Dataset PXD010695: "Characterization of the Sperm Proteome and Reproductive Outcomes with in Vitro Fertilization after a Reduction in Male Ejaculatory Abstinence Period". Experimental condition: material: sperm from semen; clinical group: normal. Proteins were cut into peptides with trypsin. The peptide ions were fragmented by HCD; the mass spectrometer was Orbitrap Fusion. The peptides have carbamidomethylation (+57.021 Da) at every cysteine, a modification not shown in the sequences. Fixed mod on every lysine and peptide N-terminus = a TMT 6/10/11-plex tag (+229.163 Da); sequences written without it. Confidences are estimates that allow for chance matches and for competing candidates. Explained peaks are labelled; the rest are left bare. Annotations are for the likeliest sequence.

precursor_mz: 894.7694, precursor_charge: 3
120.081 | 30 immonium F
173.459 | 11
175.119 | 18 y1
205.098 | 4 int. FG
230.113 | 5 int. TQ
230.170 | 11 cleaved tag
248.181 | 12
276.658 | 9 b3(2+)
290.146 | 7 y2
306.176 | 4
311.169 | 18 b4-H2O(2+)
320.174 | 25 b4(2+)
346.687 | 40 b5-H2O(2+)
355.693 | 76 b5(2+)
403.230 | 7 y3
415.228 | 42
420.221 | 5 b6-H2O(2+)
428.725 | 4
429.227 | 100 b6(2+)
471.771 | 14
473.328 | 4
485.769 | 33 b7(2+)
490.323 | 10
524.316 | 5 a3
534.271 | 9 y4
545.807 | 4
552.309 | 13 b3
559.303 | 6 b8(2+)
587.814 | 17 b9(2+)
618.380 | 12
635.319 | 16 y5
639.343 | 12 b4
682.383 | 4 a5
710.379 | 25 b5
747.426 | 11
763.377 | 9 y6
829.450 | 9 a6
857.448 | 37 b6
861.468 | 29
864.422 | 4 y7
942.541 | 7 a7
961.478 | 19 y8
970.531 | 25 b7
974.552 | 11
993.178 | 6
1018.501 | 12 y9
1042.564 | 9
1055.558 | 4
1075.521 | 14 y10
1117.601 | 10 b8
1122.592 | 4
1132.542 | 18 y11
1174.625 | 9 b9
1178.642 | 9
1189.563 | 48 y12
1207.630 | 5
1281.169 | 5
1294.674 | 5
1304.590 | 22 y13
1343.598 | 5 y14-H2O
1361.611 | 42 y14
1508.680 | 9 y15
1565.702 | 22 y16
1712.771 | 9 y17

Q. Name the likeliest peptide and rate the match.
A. ANHSAFLFGFGDGGGGPTQTMLDR 99%

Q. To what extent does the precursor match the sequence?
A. The calculated value is m/z 894.7693, and the resulting error is +0.2 ppm.